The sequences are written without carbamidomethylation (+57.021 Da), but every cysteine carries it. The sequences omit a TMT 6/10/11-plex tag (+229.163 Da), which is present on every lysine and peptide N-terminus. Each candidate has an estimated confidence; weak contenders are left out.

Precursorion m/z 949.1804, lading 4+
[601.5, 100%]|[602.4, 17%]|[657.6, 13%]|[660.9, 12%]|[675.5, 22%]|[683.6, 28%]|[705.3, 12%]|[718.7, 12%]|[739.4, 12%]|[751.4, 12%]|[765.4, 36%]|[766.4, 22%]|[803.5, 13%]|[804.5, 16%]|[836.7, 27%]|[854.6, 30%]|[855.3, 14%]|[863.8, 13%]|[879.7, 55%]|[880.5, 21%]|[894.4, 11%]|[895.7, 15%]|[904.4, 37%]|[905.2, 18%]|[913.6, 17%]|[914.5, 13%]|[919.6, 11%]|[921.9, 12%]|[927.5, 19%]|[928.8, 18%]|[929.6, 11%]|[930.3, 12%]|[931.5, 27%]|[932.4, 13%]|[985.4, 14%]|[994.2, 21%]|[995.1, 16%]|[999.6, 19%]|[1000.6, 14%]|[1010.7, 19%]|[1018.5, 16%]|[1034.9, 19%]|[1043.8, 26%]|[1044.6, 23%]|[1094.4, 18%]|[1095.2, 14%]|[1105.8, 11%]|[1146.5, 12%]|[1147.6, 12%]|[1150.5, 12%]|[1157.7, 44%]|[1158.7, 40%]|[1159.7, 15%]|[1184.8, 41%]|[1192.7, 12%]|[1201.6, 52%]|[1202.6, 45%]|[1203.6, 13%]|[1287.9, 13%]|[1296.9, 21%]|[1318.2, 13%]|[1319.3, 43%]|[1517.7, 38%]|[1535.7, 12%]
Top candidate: LGLGIDEDDPTADDTSAAVTEEM[+15.9949]PPLEGDDDTSR selected as M+1
Conf.: 0.40
Neutral mass: 3792.692 Da (M+1 peak)
What each peak is: 601.5 y_11++, 683.6 b_5+, 739.4 y_13++, 765.4 y_7+, 766.4 y_7+ 13C, 854.6 y_15++, 879.7 b_15++, 894.4 y_8+, 904.4 y_16++, 927.5 b_7+, 994.2 b_18++, 1018.5 y_19++, 1043.8 b_19++, 1094.4 b_20++, 1157.7 b_9+, 1201.6 y_11+, 1202.6 y_11+ 13C, 1287.9 b_23-H2O++, 1296.9 b_23++

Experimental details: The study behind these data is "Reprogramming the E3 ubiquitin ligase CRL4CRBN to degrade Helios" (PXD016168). Source organism: Homo sapiens. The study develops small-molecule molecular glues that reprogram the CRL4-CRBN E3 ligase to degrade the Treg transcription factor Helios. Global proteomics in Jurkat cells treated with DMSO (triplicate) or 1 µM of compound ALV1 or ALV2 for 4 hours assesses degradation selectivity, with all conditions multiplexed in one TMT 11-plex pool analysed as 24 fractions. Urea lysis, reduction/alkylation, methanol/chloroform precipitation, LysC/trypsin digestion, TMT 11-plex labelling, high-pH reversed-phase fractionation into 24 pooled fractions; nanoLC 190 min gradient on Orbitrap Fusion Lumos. Sample conditions: run type: fraction series; strain: Jurkat; material: cells; health: T-cell acute lymphoblastic leukemia cell line; time: 4 hours; tmt channels: vehicle (DMSO) x3, ALV1 1 µM, ALV2 1 µM; fraction: 11. Proteins were digested with trypsin. Fragment spectra were generated by CID and measured on Orbitrap Fusion Lumos. The fragment scans are low resolution (about ±0.5 m/z).